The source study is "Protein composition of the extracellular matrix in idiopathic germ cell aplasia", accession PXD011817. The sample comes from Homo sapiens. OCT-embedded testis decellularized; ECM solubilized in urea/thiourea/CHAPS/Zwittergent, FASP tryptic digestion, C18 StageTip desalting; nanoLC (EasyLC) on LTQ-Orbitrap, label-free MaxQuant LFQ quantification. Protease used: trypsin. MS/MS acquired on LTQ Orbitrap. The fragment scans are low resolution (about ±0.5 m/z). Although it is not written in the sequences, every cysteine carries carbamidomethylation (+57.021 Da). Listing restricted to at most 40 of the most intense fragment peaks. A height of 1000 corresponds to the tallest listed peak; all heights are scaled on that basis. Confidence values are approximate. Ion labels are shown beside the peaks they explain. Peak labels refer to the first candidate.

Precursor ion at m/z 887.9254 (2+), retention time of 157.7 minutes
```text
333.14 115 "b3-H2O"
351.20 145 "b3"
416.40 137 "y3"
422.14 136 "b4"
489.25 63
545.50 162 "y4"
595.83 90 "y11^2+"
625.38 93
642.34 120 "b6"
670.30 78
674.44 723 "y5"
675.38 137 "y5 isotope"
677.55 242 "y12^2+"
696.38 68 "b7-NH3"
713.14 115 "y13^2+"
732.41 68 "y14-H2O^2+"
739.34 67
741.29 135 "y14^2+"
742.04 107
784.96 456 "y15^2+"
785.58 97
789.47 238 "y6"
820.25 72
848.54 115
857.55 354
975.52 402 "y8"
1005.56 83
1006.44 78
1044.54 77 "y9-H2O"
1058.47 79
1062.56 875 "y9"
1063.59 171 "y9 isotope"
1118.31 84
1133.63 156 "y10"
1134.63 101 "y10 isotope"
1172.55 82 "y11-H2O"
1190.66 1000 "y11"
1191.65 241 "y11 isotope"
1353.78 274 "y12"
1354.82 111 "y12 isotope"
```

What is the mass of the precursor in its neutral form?
A neutral mass of 1773.836 Da follows from (m/z − 1.00728) × 2.

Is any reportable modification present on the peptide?
Yes. The peptide carries the following: carbamylation on the N-terminus.

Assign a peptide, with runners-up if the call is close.
(+43.01)-YSGAYGASVSDEELKR
Assignment confidence: 90%

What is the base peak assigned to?
Ion y11 is the peak at m/z 1190.66: the last 11 residues (GASVSDEELKR), charge 1+.

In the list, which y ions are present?
y3, y4, y5, y6, y8, y9, y10, y11, y12, y13, y14 and y15.